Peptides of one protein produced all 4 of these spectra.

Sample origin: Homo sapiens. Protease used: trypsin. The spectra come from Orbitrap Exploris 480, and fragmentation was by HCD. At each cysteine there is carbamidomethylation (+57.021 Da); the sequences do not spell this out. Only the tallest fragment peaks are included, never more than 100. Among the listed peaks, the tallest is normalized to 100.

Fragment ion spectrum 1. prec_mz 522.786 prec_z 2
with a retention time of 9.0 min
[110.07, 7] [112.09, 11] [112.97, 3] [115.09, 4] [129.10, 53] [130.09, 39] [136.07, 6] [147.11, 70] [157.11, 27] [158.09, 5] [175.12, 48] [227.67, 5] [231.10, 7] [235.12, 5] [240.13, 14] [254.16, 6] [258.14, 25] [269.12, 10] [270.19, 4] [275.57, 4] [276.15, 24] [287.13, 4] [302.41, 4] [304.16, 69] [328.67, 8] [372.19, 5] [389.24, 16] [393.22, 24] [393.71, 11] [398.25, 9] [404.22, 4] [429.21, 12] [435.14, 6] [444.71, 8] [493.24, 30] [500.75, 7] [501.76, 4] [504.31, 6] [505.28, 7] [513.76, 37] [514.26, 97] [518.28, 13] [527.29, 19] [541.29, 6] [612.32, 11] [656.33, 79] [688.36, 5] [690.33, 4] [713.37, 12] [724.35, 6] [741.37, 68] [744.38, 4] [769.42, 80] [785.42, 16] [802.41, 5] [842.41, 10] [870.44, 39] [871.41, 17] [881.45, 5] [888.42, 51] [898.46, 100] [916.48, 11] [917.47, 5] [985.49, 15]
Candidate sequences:
1. RLQEELEK (confident, 99%)
Assigned peaks: R-NH3 immonium = 112.09 | y1-H2O = 129.10 | y1-NH3 = 130.09 | y1 = 147.11 | y2-H2O = 258.14 | b2 = 270.19 | y2 = 276.15 | b5++ = 328.67 | y3 = 389.24 | b3 = 398.25 | y4 = 518.28 | b4 = 527.29 | b5 = 656.33 | b6 = 769.42 | b7 = 898.46

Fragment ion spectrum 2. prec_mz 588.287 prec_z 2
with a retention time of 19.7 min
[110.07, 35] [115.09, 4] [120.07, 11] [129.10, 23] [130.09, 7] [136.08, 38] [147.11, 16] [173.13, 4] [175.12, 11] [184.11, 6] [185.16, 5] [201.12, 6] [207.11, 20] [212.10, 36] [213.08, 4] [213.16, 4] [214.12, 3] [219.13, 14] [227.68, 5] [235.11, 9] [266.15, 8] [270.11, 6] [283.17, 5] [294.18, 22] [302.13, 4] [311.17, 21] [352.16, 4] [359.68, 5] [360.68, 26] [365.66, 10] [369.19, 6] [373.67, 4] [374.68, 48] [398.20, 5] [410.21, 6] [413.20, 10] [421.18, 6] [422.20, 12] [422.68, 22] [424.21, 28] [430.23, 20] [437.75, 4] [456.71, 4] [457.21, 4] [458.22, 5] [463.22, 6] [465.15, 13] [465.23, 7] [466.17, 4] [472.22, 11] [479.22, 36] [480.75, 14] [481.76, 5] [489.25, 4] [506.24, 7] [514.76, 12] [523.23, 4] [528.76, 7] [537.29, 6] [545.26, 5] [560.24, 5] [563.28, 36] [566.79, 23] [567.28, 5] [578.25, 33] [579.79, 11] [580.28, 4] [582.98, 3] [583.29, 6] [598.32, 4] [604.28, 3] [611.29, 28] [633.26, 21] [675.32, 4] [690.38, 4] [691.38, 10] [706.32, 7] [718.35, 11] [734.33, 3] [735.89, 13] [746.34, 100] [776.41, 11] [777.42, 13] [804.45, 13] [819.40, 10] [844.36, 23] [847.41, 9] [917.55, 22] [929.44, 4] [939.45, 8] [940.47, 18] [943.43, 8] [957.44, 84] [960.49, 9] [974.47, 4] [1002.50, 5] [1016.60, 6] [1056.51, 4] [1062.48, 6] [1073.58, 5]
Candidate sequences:
1. IPDHDPAPNVT (confident, 98%)
Assigned peaks: H immonium = 110.07 | y1 = 120.07 | y2-H2O = 201.12 | y2 = 219.13 | internal PAP = 266.15 | internal PNV = 311.17 | b7++ = 373.67 | y4-NH3 = 413.20 | internal HDPA = 421.18 | b8++ = 422.20 | y4 = 430.23 | b4 = 463.22 | b9++ = 479.22 | y10-NH3++ = 523.23 | b10++ = 528.76 | b5-H2O = 560.24 | b5 = 578.25 | y6 = 598.32 | internal PDHDPA = 633.26 | b6 = 675.32 | a7 = 718.35 | b7 = 746.34 | a9 = 929.44 | b9 = 957.44 | b10 = 1056.51 | y10 = 1062.48

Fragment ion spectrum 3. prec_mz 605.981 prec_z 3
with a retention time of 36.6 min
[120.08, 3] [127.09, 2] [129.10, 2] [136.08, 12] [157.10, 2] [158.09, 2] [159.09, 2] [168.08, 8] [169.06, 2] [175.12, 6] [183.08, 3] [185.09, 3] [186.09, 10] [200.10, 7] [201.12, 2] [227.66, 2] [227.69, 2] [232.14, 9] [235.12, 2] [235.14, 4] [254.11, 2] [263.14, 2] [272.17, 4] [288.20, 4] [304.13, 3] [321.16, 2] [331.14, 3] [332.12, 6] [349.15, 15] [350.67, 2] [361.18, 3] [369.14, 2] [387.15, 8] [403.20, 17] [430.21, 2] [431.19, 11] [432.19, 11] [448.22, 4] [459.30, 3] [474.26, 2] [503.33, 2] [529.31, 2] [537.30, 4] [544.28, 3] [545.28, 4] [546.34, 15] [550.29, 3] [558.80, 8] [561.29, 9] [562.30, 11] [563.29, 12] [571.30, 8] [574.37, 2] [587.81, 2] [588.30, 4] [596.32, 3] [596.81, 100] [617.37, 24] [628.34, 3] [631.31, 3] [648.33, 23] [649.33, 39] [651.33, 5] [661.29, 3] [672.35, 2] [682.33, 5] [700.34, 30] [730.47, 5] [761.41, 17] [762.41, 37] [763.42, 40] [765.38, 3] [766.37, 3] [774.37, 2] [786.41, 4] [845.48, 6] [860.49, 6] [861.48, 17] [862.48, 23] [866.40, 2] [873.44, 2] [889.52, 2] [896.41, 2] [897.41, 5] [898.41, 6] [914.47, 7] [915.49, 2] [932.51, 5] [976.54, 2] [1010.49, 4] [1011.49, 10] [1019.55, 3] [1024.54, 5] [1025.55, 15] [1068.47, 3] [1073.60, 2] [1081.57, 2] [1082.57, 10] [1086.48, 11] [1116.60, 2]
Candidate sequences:
1. HPPAPAEPSSDLASK[+43.0058]LR (probable, 90%)
Assigned peaks: y1-NH3 = 158.09 | y1 = 175.12 | b2 = 235.12 | y2 = 288.20 | b7++ = 350.67 | y3 = 459.30 | y4-NH3 = 529.31 | y4 = 546.34 | y10-NH3++ = 550.29 | y10++ = 558.80 | b6 = 571.30 | y5 = 617.37 | a7 = 672.35 | b7-H2O = 682.33 | b7 = 700.34 | y7 = 845.48 | b9-H2O = 866.40 | y8-NH3 = 915.49 | y8 = 932.51 | y9 = 1019.55 | b11-H2O = 1068.47 | b11 = 1086.48 | y10 = 1116.60

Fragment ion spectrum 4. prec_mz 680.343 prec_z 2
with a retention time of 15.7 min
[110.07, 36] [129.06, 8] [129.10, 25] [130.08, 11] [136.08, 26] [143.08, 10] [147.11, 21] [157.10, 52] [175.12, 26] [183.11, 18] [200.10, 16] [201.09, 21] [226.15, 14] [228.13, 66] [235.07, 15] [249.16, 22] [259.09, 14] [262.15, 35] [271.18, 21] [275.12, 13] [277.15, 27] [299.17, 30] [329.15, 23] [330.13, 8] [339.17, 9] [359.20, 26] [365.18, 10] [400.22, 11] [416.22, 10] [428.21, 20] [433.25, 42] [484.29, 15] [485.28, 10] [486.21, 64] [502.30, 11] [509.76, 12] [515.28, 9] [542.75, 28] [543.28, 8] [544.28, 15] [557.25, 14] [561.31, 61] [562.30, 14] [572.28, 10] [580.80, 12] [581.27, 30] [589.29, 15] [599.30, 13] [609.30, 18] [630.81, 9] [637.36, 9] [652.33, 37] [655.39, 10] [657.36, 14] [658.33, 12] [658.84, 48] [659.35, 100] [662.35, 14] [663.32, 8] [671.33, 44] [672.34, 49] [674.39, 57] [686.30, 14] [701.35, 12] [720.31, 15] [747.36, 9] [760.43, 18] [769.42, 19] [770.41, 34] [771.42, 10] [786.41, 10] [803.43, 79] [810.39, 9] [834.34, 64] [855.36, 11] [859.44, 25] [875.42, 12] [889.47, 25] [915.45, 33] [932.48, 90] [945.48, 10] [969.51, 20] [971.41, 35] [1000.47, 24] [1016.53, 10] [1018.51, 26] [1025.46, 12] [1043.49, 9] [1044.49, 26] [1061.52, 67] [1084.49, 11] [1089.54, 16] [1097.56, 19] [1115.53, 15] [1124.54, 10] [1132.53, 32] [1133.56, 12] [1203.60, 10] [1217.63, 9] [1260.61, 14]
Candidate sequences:
1. VGAAEEELQK[+43.0058]SR (probable, 90%)
Assigned peaks: a2 = 129.10 | b2 = 157.10 | y1 = 175.12 | internal GAA = 200.10 | b3 = 228.13 | y2 = 262.15 | a4 = 271.18 | b4 = 299.17 | internal GAAE = 329.15 | internal AEE = 330.13 | a5 = 400.22 | y3-NH3 = 416.22 | b5 = 428.21 | y3 = 433.25 | y4-NH3 = 544.28 | b6 = 557.25 | y4 = 561.31 | y11++ = 630.81 | y5-NH3 = 657.36 | y5 = 674.39 | b7 = 686.30 | y6-NH3 = 786.41 | y6 = 803.43 | y7-NH3 = 915.45 | y7 = 932.48 | y8-NH3 = 1044.49 | y8 = 1061.52 | y9-NH3 = 1115.53 | y10 = 1203.60 | y11 = 1260.61

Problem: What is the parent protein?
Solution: Ribosome-binding protein 1 (RRBP1, Q9P2E9).

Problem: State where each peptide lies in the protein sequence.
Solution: IPDHDPAPNVT (83-93), HPPAPAEPSSDLASKLR (1099-1115), VGAAEEELQKSR (1160-1171), RLQEELEK (1324-1331).

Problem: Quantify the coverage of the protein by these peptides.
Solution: 48 of the 1410 residues, or 3%.